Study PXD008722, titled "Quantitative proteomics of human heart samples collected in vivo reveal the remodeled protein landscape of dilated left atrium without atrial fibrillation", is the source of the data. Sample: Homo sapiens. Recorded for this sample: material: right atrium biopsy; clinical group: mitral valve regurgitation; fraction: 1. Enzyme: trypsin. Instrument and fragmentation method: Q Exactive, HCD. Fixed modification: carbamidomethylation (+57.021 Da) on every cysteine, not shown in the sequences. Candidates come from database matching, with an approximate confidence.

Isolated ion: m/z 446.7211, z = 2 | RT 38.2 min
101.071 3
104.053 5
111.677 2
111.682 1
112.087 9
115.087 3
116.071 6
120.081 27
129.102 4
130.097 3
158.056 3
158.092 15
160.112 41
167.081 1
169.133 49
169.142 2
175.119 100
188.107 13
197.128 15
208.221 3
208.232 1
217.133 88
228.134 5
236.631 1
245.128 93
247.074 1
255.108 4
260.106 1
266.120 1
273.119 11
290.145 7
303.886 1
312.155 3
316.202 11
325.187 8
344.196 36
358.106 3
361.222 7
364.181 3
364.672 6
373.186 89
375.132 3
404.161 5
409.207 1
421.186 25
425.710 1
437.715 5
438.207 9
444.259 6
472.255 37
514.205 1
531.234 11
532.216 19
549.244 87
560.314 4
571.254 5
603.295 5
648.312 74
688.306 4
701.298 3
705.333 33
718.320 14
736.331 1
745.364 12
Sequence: VSREMDR [60%]
Neutral mass: 891.428 Da
Marked peaks: 175.12 (y1 +R); 290.15 (y2 +D); 421.19 (y3 +M); 472.26 (b4); 236.63 (b4++); 603.30 (b5 +M); 718.32 (b6 +D); 158.09 (y1-NH3); 273.12 (y2-NH3); 404.16 (y3-NH3); 532.22 (y4-H2O); 701.30 (b6-NH3); 444.26 (a4); 437.72 (prec-H2O++); 438.21 (prec-NH3++); 373.19 (internal SRE); 104.05 (imm. M); 112.09 (imm. R-NH3)